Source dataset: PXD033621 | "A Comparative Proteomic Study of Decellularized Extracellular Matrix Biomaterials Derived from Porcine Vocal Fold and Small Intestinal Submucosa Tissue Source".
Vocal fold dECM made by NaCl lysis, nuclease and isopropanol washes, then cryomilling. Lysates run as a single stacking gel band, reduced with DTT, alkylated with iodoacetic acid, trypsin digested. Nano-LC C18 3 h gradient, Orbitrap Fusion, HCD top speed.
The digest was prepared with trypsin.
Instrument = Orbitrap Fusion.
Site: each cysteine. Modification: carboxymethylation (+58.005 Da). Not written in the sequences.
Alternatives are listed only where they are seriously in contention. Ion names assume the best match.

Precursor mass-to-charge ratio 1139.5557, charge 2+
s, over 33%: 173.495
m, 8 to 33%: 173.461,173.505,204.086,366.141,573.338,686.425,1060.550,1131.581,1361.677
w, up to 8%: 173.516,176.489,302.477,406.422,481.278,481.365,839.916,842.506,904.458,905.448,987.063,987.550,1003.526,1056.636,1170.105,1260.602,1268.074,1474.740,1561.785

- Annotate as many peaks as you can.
  573.34 -> y5+; 686.43 -> y6+ +L; 842.51 -> y8+ +GV; 1003.53 -> y9+ +C; 1060.55 -> y10+ +G; 1131.58 -> y11+ +A; 1260.60 -> y12+ +E; 1361.68 -> y13+ +T; 1474.74 -> y14+ +L; 1561.79 -> y15+ +S

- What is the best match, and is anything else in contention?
  LSLQNCSLTEAGCGVLPSTLR
Probability: 0.99
Not ruled out: none

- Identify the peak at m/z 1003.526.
  m/z 1003.526 represents y9+, namely the last 9 residues (CGVLPSTLR), charge 1+.

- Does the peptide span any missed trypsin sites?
  The peptide contains none.

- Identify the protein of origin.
  Ribonuclease inhibitor (RNH1, P10775), residues 85 to 105; number of other genes with the same peptide: 10.